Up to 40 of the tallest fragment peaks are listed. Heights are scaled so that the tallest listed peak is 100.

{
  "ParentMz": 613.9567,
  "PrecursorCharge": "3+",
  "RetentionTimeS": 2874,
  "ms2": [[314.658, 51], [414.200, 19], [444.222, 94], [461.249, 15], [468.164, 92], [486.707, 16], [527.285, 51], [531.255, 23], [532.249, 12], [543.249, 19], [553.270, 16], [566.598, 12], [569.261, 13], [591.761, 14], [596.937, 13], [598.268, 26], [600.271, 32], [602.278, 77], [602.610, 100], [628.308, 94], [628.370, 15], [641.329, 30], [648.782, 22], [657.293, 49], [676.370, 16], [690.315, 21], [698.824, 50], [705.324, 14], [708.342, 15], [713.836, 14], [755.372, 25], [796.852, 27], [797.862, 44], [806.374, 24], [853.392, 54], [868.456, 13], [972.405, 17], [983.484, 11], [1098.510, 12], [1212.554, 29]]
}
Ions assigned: 444.222 y4 | 531.255 y5 +S | 628.308 y6 +P | 314.658 y6^2 | 972.405 y9 +DDN | 486.707 y9^2 | 543.249 y10^2 +L | 600.271 y11^2 +N | 657.293 y12^2 +N | 713.836 y13^2 +L | 806.374 y15^2 +NA | 414.200 b4 | 527.285 b5 +L | 641.329 b6 +N | 755.372 b7 +N | 868.456 b8 +L | 983.484 b9 +D | 1098.510 b10 +D | 1212.554 b11 +N | 591.761 y11-17^2 | 648.782 y12-17^2 | 705.324 y13-17^2 | 797.862 y15-17^2
Proposed sequence: VENALNNLDDNPSPGDR (confidence 0.99)
PTMs: none
Elemental formula: C74H118N24O31
Matched intensity: 56%
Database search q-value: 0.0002
Protein match: Protein Shroom2 (Shroom2, A2ALU4)
Residues: 1377-1393
Taxon: Mus musculus
Observed mass: 1838.848 Da
Residues whose order the peaks leave open: V1-E2, N3-A4, P14-R17

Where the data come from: The sample was sourced from Mus musculus. Digestion was done with trypsin. Instrument used: Orbitrap Fusion Lumos. Fragmentation used: CID.